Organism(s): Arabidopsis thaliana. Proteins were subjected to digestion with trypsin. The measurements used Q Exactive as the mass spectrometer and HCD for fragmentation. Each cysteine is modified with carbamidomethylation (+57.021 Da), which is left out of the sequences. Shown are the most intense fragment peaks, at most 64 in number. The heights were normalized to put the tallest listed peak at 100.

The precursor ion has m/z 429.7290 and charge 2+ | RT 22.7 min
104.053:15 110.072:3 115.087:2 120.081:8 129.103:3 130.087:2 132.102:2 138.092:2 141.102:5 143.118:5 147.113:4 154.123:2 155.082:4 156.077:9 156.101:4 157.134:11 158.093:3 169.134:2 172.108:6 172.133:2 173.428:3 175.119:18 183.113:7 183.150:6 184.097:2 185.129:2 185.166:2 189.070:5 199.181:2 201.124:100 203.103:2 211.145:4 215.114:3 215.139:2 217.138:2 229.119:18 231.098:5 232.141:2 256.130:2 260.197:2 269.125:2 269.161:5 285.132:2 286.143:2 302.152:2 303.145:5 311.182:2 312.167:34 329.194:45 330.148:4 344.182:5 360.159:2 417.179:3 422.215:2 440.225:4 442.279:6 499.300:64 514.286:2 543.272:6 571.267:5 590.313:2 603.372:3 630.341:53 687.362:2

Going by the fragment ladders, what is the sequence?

Precursor at m/z 429.7290 and 2+, hence neutral mass 857.443 Da.

From a start of water plus a proton (19.018), the y ions read from the C-terminal end:
y1 175.119: +156.101 = R
y2 232.141: +57.022 = G
y3 329.194: +97.053 = P
y4 442.279: +113.085 = L/I
y5 499.300: +57.021 = G
y6 630.341: +131.041 = M
Subtract the last y ion from the whole peptide (MH+): 228.11 = a gap, perhaps D + L/I, or E + V, or M + P

Take a proton (1.007) as the start and read the b series from the N-terminus:
b2 229.119: +228.112 = a gap, perhaps D + L/I, or E + V, or M + P
b3 360.159: +131.040 = M
b4 417.179: +57.020 = G

The steps fix (228.112 Da)MGLPGR, where a mass stands for residues that they leave open. I and L are not distinguished.

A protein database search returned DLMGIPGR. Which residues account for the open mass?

228.112: DL, 228.111 by calculation
Total: 857.443 Da calculated, 857.443 Da from the precursor.

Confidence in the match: 0.99
Explained peaks: {"a2+": 201.124, "y5+": 499.300, "y6+": 630.341, "y3+": 329.194, "y3-NH3+": 312.167, "b2+": 229.119, "y1+": 175.119, "immonium M": 104.053, "y4+": 442.279, "internal IP-CO": 183.150, "internal MG": 189.070, "internal PG": 155.082, "internal IP": 211.145, "y2-NH3+": 215.114, "y1-NH3+": 158.093, "b4+": 417.179, "y2+": 232.141, "internal LMG": 302.152, "y3-H2O+": 311.182, "b3+": 360.159}